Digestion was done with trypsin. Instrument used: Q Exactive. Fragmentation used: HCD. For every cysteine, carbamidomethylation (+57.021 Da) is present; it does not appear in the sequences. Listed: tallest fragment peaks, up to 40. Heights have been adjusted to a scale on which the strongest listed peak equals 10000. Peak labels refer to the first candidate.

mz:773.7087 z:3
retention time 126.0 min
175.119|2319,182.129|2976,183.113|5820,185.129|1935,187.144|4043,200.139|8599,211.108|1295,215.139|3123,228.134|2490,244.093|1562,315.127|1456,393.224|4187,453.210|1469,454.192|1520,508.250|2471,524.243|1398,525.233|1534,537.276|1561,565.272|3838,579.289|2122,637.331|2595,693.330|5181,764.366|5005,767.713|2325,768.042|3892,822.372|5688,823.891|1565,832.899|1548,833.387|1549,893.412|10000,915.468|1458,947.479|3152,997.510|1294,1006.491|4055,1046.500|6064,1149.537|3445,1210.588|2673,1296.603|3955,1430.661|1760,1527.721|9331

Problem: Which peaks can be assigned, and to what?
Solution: 175.119 (y1 +R), 393.224 (y3 +FA), 508.250 (y4 +D), 579.289 (y5 +A), 693.330 (y6 +N), 822.372 (y7 +E), 893.412 (y8 +A), 1006.491 (y9 +L), 1210.588 (y11 +GF), 1430.661 (y13 +GY), 1527.721 (y14 +P), 764.366 (y14++), 832.899 (y15++ +H), 1046.500 (y20++), 228.134 (b2 +QV), 823.891 (y15-H2O++), 211.108 (b2-NH3), 453.210 (b5-H2O), 454.192 (b5-NH3), 524.243 (b6-H2O), 525.233 (b6-NH3), 637.331 (b7-H2O), 1149.537 (b12-NH3), 1296.603 (b13-NH3), 200.139 (a2), 767.713 (parent-H2O+++), 768.042 (parent-NH3+++), 185.129 (internal AI), 244.093 (internal EN), 315.127 (internal AEN)

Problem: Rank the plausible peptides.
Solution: QVGADAIHPGYGFLAENADFAR 0.99

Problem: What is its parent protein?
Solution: Biotin carboxylase (accC2, O67449), residues 71 to 92.